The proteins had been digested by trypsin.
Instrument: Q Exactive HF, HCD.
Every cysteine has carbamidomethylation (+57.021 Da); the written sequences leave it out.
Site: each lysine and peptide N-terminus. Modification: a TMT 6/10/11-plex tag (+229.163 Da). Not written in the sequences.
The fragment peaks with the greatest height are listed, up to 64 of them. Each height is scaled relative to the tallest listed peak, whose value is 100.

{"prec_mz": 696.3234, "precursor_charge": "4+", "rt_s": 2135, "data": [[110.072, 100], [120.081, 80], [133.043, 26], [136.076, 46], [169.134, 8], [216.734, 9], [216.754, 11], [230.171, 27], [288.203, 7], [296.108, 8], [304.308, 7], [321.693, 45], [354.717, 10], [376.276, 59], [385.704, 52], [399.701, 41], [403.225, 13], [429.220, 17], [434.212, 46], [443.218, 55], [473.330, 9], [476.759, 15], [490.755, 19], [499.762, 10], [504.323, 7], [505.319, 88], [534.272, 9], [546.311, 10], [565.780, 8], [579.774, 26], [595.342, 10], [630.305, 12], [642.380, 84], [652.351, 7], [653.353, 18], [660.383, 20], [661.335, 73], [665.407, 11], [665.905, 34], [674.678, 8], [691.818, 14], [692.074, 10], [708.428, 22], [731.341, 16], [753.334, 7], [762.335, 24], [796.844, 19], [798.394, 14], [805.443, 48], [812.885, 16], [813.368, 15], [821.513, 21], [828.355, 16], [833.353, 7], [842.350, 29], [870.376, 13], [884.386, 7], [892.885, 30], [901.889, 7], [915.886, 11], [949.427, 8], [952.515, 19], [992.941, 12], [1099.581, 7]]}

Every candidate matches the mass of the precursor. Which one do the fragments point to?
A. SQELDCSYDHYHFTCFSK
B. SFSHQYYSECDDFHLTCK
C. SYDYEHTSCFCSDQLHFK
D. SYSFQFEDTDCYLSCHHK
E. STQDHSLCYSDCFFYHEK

E
For the b and y ions, the match counts are 2 for A, 1 for B, 1 for C, 1 for D and 24 for E.

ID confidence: high
Annotation:
| m/z | ion |
|---|---|
| 110.072 | imm(H) |
| 120.081 | imm(F) |
| 133.043 | imm(C(cam)) |
| 136.076 | imm(Y) |
| 230.171 | tag ion |
| 321.693 | y3++ |
| 376.276 | y1 |
| 399.701 | b5++ |
| 403.225 | y4++ |
| 434.212 | b6-H2O++ |
| 443.218 | b6++ |
| 476.759 | y5++ |
| 490.755 | b7-H2O++ |
| 499.762 | b7++ |
| 505.319 | y2 |
| 546.311 | b3 |
| 579.774 | b8++ |
| 630.305 | y7++ |
| 642.380 | y3 |
| 661.335 | b4 |
| 691.818 | precursor-H2O++++ |
| 692.074 | precursor-NH3++++ |
| 731.341 | y9++ |
| 753.334 | b11-H2O++ |
| 762.335 | b11++ |
| 798.394 | b5 |
| 805.443 | y4 |
| 833.353 | b12-H2O++ |
| 842.350 | b12++ |
| 892.885 | y11++ |
| 915.886 | b13++ |
| 949.427 | y12++ |
| 952.515 | y5 |
| 992.941 | y13++ |
| 1099.581 | y6 |